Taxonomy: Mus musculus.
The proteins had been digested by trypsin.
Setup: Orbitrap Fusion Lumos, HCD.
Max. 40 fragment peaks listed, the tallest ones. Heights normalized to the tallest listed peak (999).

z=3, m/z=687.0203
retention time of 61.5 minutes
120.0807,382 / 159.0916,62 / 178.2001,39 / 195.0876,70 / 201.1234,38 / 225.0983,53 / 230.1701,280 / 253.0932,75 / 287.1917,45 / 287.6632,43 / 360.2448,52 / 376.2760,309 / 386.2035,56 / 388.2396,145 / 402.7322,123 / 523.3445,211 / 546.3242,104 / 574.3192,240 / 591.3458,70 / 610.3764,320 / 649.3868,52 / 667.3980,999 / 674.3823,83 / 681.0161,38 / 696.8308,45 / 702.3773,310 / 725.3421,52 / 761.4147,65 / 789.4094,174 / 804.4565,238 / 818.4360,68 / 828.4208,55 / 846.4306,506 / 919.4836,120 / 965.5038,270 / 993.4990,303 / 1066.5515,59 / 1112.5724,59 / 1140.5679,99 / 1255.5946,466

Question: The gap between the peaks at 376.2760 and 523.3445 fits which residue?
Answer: The difference is 147.0685, which corresponds to phenylalanine (F), residue mass 147.0684.

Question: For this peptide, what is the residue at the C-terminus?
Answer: K = lysine.

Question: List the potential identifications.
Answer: (+229.16)-GTWQSGFFDHGSFK(+229.16) [99%]

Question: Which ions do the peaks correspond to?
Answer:
m/z 120.0807: immonium F
m/z 159.0916: immonium W
m/z 195.0876: internal HG
m/z 225.0983: internal DH-CO
m/z 230.1701: tag ion
m/z 253.0932: internal DH
m/z 287.1917: b1
m/z 360.2448: a2
m/z 376.2760: y1
m/z 388.2396: b2
m/z 402.7322: y5++
m/z 523.3445: y2
m/z 546.3242: a3
m/z 574.3192: b3
m/z 610.3764: y3
m/z 649.3868: y4-H2O
m/z 667.3980: y4
m/z 674.3823: a4
m/z 681.0161: prec-H2O+++
m/z 696.8308: b10++
m/z 702.3773: b4
m/z 725.3421: b11++
m/z 761.4147: a5
m/z 789.4094: b5
m/z 804.4565: y5
m/z 818.4360: a6
m/z 828.4208: b6-H2O
m/z 846.4306: b6
m/z 919.4836: y6
m/z 965.5038: a7
m/z 993.4990: b7
m/z 1066.5515: y7
m/z 1112.5724: a8
m/z 1140.5679: b8
m/z 1255.5946: b9

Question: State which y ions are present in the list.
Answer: y1, y2, y3, y4, y5, y6 and y7.

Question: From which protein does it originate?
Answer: Acetyl-CoA carboxylase 2 (Acacb, E9Q4Z2), residues 2049 to 2062.